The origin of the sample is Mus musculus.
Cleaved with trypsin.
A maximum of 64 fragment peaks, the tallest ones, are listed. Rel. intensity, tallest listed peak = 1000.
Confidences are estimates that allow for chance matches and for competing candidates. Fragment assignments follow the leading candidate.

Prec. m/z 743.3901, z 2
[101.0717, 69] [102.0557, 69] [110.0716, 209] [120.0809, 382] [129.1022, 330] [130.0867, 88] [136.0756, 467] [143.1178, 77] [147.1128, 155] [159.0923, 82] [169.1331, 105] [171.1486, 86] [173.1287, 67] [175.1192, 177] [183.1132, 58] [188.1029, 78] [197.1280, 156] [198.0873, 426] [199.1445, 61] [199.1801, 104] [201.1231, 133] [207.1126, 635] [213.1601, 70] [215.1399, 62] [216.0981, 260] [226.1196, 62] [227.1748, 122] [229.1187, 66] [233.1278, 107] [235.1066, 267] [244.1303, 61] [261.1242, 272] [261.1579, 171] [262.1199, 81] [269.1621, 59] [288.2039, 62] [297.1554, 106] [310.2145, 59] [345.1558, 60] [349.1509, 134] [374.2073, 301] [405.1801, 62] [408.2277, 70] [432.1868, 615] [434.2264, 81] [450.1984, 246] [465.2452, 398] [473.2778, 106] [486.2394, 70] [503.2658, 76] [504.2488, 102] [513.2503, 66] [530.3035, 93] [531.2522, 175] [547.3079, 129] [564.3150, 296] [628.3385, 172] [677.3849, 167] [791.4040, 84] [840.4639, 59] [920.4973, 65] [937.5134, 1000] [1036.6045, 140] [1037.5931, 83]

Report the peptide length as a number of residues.
Residues: 13.

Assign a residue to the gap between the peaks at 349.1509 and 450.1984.
Between the peaks lies a gap of 101.0475, matching threonine (T), for which the residue mass is 101.0477.

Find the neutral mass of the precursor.
Taking the proton mass 1.00728 off the m/z and then multiplying by 2 gives 1484.766 Da.

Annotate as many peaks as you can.
147.1128 -> y1, 261.1579 -> y2, 408.2277 -> y3, 465.2452 -> y4, 564.3150 -> y5, 840.4639 -> y7, 937.5134 -> y8, 235.1066 -> b2, 349.1509 -> b3, 450.1984 -> b4, 129.1022 -> y1-H2O, 130.0867 -> y1-NH3, 244.1303 -> y2-NH3, 920.4973 -> y8-NH3, 432.1868 -> b4-H2O, 531.2522 -> b5-H2O, 207.1126 -> a2, 169.1331 -> int(VP-CO), 173.1287 -> int(TV-CO), 183.1132 -> int(TV-H2O), 188.1029 -> int(NT-CO), 197.1280 -> int(VP), 198.0873 -> int(NT-H2O), 201.1231 -> int(TV), 213.1601 -> int(IV), 216.0981 -> int(NT), 233.1278 -> int(PY-CO), 261.1242 -> int(PY), 262.1199 -> int(FN), 374.2073 -> int(PYI), 473.2778 -> int(VPYI), 120.0809 -> immonium F, 136.0756 -> immonium Y

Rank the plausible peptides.
SFNTVPYIVGFNK (secure)

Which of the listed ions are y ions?
y1, y2, y3, y4, y5, y7 and y8.

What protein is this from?
Carboxylesterase 1C (Ces1c, P23953), residues 328 to 340.

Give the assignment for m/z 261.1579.
The m/z 261.1579 peak is y2, meaning the last 2 residues (NK), charge 1+.